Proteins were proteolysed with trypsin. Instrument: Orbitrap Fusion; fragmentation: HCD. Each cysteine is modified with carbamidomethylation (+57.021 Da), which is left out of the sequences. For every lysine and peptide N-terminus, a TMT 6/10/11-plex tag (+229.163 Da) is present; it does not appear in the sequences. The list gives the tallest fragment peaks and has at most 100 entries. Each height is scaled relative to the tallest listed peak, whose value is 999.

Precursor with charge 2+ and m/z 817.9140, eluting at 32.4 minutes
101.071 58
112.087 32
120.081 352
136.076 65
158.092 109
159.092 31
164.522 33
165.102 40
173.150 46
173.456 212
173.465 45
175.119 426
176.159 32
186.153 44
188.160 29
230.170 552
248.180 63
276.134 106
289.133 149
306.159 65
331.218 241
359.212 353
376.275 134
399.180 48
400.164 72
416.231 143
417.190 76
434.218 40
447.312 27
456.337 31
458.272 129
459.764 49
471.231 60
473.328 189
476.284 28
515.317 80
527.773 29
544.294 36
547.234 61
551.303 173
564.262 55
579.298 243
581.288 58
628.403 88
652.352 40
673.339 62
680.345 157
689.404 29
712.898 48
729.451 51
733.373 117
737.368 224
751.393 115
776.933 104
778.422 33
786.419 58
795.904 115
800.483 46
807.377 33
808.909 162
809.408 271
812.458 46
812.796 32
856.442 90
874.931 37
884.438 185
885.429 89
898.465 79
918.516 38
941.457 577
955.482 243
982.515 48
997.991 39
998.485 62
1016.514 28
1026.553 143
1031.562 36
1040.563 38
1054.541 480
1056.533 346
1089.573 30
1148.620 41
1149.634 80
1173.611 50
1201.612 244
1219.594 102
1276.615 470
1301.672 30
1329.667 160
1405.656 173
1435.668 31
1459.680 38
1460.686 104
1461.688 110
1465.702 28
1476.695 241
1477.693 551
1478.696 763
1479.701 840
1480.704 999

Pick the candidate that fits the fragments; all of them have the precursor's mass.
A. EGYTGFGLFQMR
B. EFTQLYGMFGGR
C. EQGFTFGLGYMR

EGYTGFGLFQMR, labeled A. Number of matched b and y ions: 20 for A, 4 for B and 7 for C.

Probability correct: 0.99
Peak labels: b7 = 941.457, whole tag = 230.170, b8 = 1054.541, y11 = 1276.615, y1 = 175.119, b1 = 359.212, imm. F = 120.081, y9 = 1056.533, precursor-NH3(2+) = 809.408, b9 = 1201.612, b3 = 579.298, y8 = 955.482, a1 = 331.218, b5 = 737.368, b6 = 884.438, a3 = 551.303, precursor-H2O(2+) = 808.909, b10 = 1329.667, b4 = 680.345, y2-NH3 = 289.133, b2 = 416.231, a8 = 1026.553, y6 = 751.393, y1-NH3 = 158.092, internal FQ = 276.134, y10 = 1219.594, a6 = 856.442, y7 = 898.465, y3-NH3 = 417.190, imm. Y = 136.076, y2 = 306.159, y4 = 581.288, imm. Q = 101.071, y4-NH3 = 564.262, a9 = 1173.611, y3 = 434.218, a4 = 652.352, imm. R-NH3 = 112.087, a10 = 1301.672